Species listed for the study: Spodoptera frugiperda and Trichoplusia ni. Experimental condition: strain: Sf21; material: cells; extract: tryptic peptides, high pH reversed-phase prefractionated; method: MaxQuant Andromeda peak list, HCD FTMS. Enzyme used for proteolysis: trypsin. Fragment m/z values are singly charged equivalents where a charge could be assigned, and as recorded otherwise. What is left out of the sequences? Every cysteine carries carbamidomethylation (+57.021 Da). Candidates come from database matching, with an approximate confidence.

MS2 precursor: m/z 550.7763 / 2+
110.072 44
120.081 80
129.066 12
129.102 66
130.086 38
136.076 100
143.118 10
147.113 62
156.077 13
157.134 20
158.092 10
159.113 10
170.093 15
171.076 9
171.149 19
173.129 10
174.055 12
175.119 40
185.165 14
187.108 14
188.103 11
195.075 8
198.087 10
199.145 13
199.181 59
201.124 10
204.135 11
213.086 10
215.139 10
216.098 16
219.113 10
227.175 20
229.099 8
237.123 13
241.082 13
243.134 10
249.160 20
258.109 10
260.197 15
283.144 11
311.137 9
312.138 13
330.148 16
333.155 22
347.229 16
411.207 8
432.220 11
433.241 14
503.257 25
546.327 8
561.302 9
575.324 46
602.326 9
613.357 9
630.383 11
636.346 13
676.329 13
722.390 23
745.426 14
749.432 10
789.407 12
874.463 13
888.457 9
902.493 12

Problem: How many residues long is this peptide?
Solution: 10 residues.

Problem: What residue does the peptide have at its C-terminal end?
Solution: K (lysine).

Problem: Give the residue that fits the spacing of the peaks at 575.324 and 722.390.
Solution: The match is phenylalanine (F): gap 147.066, residue mass 147.068.

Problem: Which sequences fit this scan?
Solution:
1. GGTYFPMTVK, 99%

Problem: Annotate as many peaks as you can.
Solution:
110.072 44 ?
120.081 80 immonium F
129.066 12 ?
129.102 66 y1-H2O
130.086 38 y1-NH3
136.076 100 immonium Y
143.118 10 ?
147.113 62 y1
156.077 13 ?
157.134 20 ?
158.092 10 ?
159.113 10 ?
170.093 15 ?
171.076 9 ?
171.149 19 ?
173.129 10 ?
174.055 12 ?
175.119 40 ?
185.165 14 ?
187.108 14 ?
188.103 11 a3
195.075 8 ?
198.087 10 b3-H2O
199.145 13 ?
199.181 59 ?
201.124 10 ?
204.135 11 ?
213.086 10 ?
215.139 10 ?
216.098 16 b3
219.113 10 ?
227.175 20 ?
229.099 8 ?
237.123 13 ?
241.082 13 ?
243.134 10 ?
249.160 20 ?
258.109 10 ?
260.197 15 ?
283.144 11 ?
311.137 9 ?
312.138 13 int PMT-H2O
330.148 16 int PMT
333.155 22 ?
347.229 16 y3
411.207 8 ?
432.220 11 ?
433.241 14 ?
503.257 25 ?
546.327 8 ?
561.302 9 ?
575.324 46 y5
602.326 9 ?
613.357 9 ?
630.383 11 ?
636.346 13 ?
676.329 13 ?
722.390 23 y6
745.426 14 ?
749.432 10 ?
789.407 12 ?
874.463 13 ?
888.457 9 ?
902.493 12 ?

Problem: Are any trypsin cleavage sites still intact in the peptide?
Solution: None present.

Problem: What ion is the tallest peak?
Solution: Peak m/z 136.076 -> immonium Y: the immonium ion of tyrosine.

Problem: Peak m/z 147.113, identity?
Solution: The annotation at m/z 147.113 is y1, which stands for the last residue (K), charge 1+.